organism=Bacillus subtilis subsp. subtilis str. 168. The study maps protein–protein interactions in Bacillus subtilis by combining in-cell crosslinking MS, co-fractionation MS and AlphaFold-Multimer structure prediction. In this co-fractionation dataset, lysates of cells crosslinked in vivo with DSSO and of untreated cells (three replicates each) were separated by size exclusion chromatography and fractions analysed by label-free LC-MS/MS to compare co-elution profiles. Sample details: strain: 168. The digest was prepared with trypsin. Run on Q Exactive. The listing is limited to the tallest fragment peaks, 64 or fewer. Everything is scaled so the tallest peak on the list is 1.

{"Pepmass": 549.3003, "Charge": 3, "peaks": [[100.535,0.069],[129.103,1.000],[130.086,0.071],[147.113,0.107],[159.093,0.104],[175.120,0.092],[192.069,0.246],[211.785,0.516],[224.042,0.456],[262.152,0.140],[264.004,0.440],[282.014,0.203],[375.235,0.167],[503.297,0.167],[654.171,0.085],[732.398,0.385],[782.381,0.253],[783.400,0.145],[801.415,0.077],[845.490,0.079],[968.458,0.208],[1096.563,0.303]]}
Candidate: KIDQGASTITQQLSR (90%)
PTMs: none | Elemental formula: C68H120N22O25 | Theoretical neutral mass: 1644.8795 Da | Precursor error: -0.3 ppm | Bonds covered: 6 of 14 | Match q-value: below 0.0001 | From protein: Penicillin-binding protein 4 (pbpD, P40750) | Location: 123-137 | Species: Bacillus subtilis | Observed mass: 1644.879 Da | Stretches of unproven order: K1-T8, T10-Q11
Fragment annotation: 175.120 y1; 262.152 y2; 375.235 y3; 503.297 y4; 732.398 y6; 845.490 y7; 801.415 b8; 783.400 b8-H2O